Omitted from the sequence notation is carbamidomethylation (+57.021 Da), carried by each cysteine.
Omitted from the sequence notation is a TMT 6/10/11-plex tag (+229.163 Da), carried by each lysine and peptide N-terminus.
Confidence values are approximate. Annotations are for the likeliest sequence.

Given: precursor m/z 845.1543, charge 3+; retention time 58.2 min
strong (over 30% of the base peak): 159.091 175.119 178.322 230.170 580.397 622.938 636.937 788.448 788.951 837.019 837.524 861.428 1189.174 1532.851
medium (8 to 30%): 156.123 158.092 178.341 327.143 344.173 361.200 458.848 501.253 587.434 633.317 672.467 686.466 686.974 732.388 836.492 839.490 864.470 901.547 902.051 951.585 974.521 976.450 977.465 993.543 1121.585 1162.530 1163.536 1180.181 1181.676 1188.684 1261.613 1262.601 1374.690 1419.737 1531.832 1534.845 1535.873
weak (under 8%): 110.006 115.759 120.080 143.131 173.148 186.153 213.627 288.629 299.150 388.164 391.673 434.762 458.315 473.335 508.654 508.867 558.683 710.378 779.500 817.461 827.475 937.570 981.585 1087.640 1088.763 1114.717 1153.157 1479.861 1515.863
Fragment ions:
m/z 175.12: y1
m/z 361.20: y2
m/z 633.32: y5
m/z 732.39: y6
m/z 861.43: y7
m/z 976.45: y8
m/z 1162.53: y9
m/z 1261.61: y10
m/z 1374.69: y11
m/z 587.43: b1
m/z 580.40: b4^2
m/z 636.94: b5^2
m/z 686.47: b6^2
m/z 779.50: b7^2
m/z 837.02: b8^2
m/z 901.55: b9^2
m/z 1180.18: b14^2
m/z 158.09: y1-17
m/z 344.17: y2-17
m/z 839.49: parent-17^3
m/z 159.09: imm. W
m/z 230.17: intact tag
m/z 686.97: b6^2 M+1
m/z 837.52: b8^2 M+1
m/z 902.05: b9^2 M+1
m/z 1163.54: y9 M+1
Match: KKTNLVWDEVSGQWR - 99%
Chemical formula: C107[13C]12H188N27[15N]3O30; Monoisotopic mass: 2532.4421 Da; Precursor mass error: -0.4 ppm; Explained intensity: 48%; Bond coverage: 10 of 14; Source protein: Ribosome biogenesis regulatory protein homolog (RRS1, Q15050); Species: Homo sapiens; Precursor neutral mass: 2532.441 Da

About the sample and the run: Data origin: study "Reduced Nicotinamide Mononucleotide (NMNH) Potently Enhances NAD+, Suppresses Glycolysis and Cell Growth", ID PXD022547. Taxon: Homo sapiens. Experimental condition: material: cultured cells. The digesting enzyme was trypsin. The instrument in this experiment was Orbitrap Fusion Lumos; ions were fragmented by HCD.